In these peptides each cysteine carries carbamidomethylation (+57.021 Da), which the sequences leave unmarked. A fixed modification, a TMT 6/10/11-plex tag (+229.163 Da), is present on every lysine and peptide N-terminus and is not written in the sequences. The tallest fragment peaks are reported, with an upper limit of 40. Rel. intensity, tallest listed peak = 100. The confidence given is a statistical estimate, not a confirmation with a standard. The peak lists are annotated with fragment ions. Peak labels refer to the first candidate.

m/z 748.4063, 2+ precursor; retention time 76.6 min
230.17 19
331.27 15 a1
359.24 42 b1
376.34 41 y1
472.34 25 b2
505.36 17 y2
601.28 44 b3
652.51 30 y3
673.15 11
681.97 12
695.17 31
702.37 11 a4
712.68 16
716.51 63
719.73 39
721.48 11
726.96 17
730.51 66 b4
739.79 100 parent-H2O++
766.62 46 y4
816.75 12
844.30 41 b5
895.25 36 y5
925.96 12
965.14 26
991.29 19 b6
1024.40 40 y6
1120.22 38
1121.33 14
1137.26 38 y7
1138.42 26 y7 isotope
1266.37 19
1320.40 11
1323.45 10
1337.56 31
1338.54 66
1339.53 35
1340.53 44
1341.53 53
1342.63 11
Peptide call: ELEENFEK (confidence 99%)
Elemental formula: C61[13C]8H108N12[15N]2O22
Error: +0.6 ppm
Backbone bonds with an ion: 7 of 7
Order not fixed by the main ion series: none

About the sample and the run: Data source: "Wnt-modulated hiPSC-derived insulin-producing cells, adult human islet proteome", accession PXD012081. Sample species: Homo sapiens. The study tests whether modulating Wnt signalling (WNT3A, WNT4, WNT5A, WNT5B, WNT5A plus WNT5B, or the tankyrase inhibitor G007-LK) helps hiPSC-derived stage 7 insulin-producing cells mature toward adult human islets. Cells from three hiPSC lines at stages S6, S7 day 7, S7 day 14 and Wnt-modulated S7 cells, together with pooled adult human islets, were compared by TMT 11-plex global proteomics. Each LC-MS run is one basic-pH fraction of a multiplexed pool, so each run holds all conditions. Sample details: run type: fraction series; material: hiPSC-derived pancreatic endocrine cells and adult pancreatic islets (mixed in TMT pool); extract: basic pH reversed-phase peptide fraction. Enzyme: trypsin. Instrument and fragmentation method: Orbitrap Fusion, CID. Fragment m/z values are accurate only to about 0.5.